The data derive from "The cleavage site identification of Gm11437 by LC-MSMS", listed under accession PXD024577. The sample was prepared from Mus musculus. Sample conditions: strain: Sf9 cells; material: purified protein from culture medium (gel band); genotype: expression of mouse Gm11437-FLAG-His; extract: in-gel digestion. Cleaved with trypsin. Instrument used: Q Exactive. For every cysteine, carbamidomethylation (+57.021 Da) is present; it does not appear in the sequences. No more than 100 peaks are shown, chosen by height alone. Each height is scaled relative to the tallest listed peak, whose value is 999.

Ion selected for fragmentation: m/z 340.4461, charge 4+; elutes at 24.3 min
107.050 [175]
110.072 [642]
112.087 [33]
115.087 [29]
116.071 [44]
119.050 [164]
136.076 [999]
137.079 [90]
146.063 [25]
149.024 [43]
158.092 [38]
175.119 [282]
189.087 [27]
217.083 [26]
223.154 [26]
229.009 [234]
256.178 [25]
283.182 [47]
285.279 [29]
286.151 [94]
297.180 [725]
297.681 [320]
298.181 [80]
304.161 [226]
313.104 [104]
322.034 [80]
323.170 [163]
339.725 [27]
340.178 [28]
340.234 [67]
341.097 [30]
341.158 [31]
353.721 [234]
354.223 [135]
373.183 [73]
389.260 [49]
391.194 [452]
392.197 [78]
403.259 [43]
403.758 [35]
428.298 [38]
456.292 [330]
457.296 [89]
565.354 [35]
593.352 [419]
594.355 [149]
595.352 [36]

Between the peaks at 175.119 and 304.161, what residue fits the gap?
The residue mass of glutamate (E) is 129.043, which matches the gap of 129.042.

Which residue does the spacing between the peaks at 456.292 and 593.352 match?
Here the gap is 137.060, a match for histidine (H) with its residue mass of 137.059.

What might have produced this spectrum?
RVTVHLVYSER - 0.99

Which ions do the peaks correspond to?
110.072 = immonium H | 112.087 = immonium R-NH3 | 136.076 = immonium Y | 137.079 = immonium Y M+1 | 158.092 = y1-NH3 | 175.119 = y1 | 189.087 = internal-SE-CO | 217.083 = internal-SE | 256.178 = b2 | 286.151 = y2-H2O | 297.180 = b5(2+) | 297.681 = b5(2+) M+1 | 298.181 = b5(2+) M+2 | 304.161 = y2 | 353.721 = b6(2+) | 354.223 = b6(2+) M+1 | 373.183 = y3-H2O | 391.194 = y3 | 392.197 = y3 M+1 | 403.259 = b7(2+) | 403.758 = b7(2+) M+1 | 428.298 = a4 | 456.292 = b4 | 457.296 = b4 M+1 | 565.354 = a5 | 593.352 = b5 | 594.355 = b5 M+1

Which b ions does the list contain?
b2, b4, b5, b6 and b7.

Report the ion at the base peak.
m/z 136.076 is assigned as immonium Y, that is, the immonium ion of tyrosine.